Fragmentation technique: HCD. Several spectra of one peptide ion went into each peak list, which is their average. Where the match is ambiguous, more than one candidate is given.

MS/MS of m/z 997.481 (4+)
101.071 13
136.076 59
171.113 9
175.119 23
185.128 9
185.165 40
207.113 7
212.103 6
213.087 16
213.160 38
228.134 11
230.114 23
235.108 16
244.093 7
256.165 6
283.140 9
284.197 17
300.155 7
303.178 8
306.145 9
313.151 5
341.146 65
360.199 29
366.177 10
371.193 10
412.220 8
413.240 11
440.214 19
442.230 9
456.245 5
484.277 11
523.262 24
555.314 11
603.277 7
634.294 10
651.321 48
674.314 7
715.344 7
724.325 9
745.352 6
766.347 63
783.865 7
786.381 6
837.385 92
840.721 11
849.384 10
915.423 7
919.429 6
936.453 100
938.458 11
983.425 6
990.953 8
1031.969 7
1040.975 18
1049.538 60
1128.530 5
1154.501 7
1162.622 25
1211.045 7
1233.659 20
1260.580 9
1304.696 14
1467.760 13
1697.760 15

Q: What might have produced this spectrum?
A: IVAEAAC[+57.0215]AEGETIHNMPGGATPDQVYAALLVADQYGQR (99%)

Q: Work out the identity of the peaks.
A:
immonium Q 101.071
immonium Y 136.076
int. VA 171.113
y1 175.119
int. AL 185.128
a2 185.165
int. YA-CO 207.113
int. PGG 212.103
int. PD 213.087
b2 213.160
int. QV 228.134
int. GAT 230.114
int. YA 235.108
int. DQ 244.093
int. AAL 256.165
int. PGGA 283.140
b3 284.197
int. VAE 300.155
y2 303.178
int. YAA 306.145
int. PDQ 341.146
y3 360.199
int. VAEA 371.193
b4 413.240
int. PDQV 440.214
b5 484.277
y4 523.262
b6 555.314
int. PDQVY 603.277
y5-NH3 634.294
y5 651.321
int. PDQVYA 674.314
b7 715.344
y6 766.347
b15 2+ 783.865
b8 786.381
y7 837.385
b16 2+ 849.384
b9 915.423
y8-NH3 919.429
y8 936.453
b21-H2O 2+ 1031.969
b21 2+ 1040.975
y9 1049.538
y10 1162.622
b24 2+ 1211.045
y11 1233.659
b25 2+ 1260.580
y12 1304.696
y13 1467.760
b16 1697.760

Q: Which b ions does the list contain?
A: b2, b3, b4, b5, b6, b7, b8, b9, b15, b16, b21, b24 and b25.

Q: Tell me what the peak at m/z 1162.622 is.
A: The peak at m/z 1162.622 is assigned to y10, which represents the last 10 residues (LLVADQYGQR), charge 1+.

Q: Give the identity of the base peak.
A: m/z 936.453 is y8: the last 8 residues (VADQYGQR), charge 1+.

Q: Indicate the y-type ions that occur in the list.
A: y1, y2, y3, y4, y5, y6, y7, y8, y9, y10, y11, y12 and y13.